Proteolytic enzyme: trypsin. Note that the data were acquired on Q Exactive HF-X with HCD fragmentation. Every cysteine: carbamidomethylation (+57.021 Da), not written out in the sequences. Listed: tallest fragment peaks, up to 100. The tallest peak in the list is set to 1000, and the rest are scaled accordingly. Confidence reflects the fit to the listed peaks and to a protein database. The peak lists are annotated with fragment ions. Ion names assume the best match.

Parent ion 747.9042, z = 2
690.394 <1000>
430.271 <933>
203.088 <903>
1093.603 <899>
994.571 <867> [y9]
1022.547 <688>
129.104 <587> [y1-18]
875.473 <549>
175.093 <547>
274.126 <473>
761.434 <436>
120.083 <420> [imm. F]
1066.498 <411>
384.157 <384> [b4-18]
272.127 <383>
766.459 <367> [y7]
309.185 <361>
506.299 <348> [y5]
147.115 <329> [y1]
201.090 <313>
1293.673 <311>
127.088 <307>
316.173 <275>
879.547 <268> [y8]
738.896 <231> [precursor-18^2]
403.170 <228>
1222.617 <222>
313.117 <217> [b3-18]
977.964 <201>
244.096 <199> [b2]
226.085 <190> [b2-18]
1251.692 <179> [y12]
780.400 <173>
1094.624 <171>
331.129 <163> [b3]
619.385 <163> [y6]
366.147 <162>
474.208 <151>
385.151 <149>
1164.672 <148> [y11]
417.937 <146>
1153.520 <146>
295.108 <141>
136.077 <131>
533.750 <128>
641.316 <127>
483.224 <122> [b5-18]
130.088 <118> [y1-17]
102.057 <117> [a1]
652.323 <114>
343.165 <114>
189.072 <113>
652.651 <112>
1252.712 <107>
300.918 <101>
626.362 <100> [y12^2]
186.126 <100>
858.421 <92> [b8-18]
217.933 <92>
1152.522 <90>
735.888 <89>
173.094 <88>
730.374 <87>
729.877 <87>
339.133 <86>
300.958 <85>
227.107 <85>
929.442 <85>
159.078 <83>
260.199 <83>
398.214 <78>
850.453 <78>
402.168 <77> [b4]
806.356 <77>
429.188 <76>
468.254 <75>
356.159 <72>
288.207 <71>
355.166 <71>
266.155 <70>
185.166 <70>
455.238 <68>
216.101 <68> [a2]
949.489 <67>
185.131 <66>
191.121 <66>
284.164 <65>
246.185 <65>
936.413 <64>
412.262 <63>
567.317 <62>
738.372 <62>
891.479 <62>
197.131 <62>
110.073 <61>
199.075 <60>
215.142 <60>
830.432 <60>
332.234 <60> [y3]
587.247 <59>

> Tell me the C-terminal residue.
K, that is, lysine.

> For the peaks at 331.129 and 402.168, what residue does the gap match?
The gap amounts to 71.039; the matching residue is alanine (A) at residue mass 71.037.

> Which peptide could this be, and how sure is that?
1. ENSAVDLFISSGKK (99%)
Likely co-fragmented peptide: AMAEAFNAPYPSVK (2+, m/z 748.38): 203.088 is b2, 246.185 is y2, 274.126 is b3, 403.170 is b4, 430.271 is y4, 474.208 is b5, 690.394 is y6, 761.434 is y7, 806.356 is b8, 875.473 is y8, 1022.547 is y9